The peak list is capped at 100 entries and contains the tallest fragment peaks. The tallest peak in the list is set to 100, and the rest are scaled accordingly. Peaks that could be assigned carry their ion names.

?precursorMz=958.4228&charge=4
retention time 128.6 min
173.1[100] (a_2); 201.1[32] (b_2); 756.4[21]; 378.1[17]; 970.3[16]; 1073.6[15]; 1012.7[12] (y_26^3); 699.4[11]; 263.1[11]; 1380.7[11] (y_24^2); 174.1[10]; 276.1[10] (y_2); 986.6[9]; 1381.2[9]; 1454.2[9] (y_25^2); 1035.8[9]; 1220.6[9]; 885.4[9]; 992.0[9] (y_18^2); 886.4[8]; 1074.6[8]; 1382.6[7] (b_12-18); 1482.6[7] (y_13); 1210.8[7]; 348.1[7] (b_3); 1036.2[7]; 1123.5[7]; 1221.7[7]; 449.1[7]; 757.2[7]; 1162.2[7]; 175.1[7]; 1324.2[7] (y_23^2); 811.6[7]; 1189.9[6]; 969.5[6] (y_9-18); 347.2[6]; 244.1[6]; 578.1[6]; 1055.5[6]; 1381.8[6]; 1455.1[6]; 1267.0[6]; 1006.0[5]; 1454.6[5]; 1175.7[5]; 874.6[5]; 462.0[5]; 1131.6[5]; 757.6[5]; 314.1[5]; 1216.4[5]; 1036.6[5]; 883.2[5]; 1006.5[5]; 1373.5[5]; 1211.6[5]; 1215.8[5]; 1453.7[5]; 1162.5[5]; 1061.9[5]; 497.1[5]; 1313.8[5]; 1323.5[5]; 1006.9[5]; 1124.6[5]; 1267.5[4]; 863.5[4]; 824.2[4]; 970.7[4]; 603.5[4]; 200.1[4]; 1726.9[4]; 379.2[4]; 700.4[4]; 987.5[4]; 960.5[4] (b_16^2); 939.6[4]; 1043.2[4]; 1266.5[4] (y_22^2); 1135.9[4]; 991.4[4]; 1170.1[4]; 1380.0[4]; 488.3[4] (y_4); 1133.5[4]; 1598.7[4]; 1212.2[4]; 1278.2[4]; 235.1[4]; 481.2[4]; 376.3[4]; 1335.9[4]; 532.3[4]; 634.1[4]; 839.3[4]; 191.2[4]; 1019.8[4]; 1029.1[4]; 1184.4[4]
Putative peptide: TVM(ox)DDFAQFLDTC(cam)C(cam)KAADKDTC(cam)FSTEGPN(deam)LVTR (fair, 70%)
Neutral mass: 3829.662 Da

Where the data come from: The sample under study is from Mus musculus. The digesting enzyme was trypsin. MS2 resolution: low (0.5 m/z tolerance).